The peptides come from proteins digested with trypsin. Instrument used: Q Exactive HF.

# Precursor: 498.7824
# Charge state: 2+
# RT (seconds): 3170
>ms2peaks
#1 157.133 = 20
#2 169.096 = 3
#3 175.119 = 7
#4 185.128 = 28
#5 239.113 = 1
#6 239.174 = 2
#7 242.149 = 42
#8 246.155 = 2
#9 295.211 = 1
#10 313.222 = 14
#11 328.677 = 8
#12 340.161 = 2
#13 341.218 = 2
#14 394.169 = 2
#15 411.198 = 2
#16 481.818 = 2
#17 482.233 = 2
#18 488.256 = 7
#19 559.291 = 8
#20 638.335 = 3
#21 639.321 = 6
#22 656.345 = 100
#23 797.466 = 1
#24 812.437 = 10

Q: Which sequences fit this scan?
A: ALGVPAGNAAR 99%

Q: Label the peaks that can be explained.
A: 175.119 y1, 246.155 y2, 488.256 y5, 559.291 y6, 656.345 y7, 328.677 y7++, 812.437 y9, 185.128 b2, 242.149 b3, 341.218 b4, 639.321 y7-NH3, 157.133 a2, 313.222 a4, 169.096 internal PA, 340.161 internal PAGN, 411.198 internal PAGNA, 482.233 internal PAGNAA

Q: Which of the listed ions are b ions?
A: b2, b3 and b4.

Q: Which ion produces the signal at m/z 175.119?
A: The peak at m/z 175.119 is assigned to y1, which represents the last residue (R), charge 1+.